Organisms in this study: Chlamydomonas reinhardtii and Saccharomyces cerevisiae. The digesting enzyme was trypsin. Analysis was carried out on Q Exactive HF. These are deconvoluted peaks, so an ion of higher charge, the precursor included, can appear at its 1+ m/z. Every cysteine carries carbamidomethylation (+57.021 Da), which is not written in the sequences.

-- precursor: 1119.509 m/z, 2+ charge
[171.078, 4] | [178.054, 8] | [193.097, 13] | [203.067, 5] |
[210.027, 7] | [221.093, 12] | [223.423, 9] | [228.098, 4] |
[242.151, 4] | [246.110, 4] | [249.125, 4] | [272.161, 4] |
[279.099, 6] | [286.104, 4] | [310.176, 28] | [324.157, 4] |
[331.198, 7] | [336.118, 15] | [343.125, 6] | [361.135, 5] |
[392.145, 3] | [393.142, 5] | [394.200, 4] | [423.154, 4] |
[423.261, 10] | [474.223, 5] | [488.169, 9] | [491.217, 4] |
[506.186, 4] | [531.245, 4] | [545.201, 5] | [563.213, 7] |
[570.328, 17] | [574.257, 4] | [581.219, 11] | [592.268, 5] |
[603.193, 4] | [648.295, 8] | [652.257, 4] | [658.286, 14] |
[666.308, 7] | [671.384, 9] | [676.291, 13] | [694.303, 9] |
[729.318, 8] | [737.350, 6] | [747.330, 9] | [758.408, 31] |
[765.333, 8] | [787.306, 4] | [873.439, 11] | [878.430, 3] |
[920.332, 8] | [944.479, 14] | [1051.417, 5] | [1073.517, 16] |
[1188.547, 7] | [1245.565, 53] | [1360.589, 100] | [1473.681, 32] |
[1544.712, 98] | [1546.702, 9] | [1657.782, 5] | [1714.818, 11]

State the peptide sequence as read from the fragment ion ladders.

Precursor: m/z 1119.509; charge: 2+; neutral mass: 2237.003 Da.

We read the y series from the C-terminus, starting from water plus a proton (19.018):
y2 310.176: +291.158 = a gap (could be K + Y, in either order)
y3 423.261: +113.085 = L/I
y4 570.328: +147.067 = F
y5 671.384: +101.056 = T
y6 758.408: +87.024 = S
y7 873.439: +115.031 = D
y8 944.479: +71.040 = A
y9 1073.517: +129.038 = E
y10 1188.547: +115.030 = D
y11 1245.565: +57.018 = G
y12 1360.589: +115.024 = D
y13 1473.681: +113.092 = L/I
y14 1544.712: +71.031 = A
y15 1657.782: +113.070 = L/I
y16 1714.818: +57.036 = G
How far from the last y ion to MH+? 523.19 = an unread stretch

b series | from N-terminus | start H+ (1.007):
b2 221.093: +220.086 = a gap (could be G + Y, in either order)
b3 336.118: +115.025 = D
b4 423.154: +87.036 = S
b6 581.219: +158.065 = a gap (could be A + S, or G + T, in either order)
b7 694.303: +113.084 = L/I
b8 765.333: +71.030 = A
b9 878.430: +113.097 = L/I

The complement of y 1714.818 lies 101.05 from b 423.154: T

Combined: {220.086}DSTGLALDGDEADSTFL{291.158}. These steps give only the mass of each gap. L is written for L/I.

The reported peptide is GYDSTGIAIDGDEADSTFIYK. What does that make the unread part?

220.086: GY, 220.085 by calculation
291.158: YK, 291.158 by calculation
The whole peptide comes to 2237.001 Da, against 2237.003 measured.

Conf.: 99%
Annotated peaks:
| m/z | ion |
|---|---|
| 193.097 | a(2) |
| 203.067 | internal DS |
| 221.093 | b(2) |
| 228.098 | internal STG-H2O |
| 242.151 | internal GIA |
| 246.110 | internal STG |
| 249.125 | internal TF |
| 272.161 | internal TGI |
| 279.099 | internal YD |
| 310.176 | y(2) |
| 336.118 | b(3) |
| 361.135 | internal DSTG |
| 423.154 | b(4) |
| 423.261 | y(3) |
| 506.186 | b(5)-H2O |
| 563.213 | b(6)-H2O |
| 570.328 | y(4) |
| 581.219 | b(6) |
| 666.308 | a(7) |
| 671.384 | y(5) |
| 676.291 | b(7)-H2O |
| 694.303 | b(7) |
| 737.350 | y(13)^2+ |
| 747.330 | b(8)-H2O |
| 758.408 | y(6) |
| 765.333 | b(8) |
| 873.439 | y(7) |
| 878.430 | b(9) |
| 944.479 | y(8) |
| 1073.517 | y(9) |
| 1188.547 | y(10) |
| 1245.565 | y(11) |
| 1360.589 | y(12) |
| 1473.681 | y(13) |
| 1544.712 | y(14) |
| 1657.782 | y(15) |
| 1714.818 | y(16) |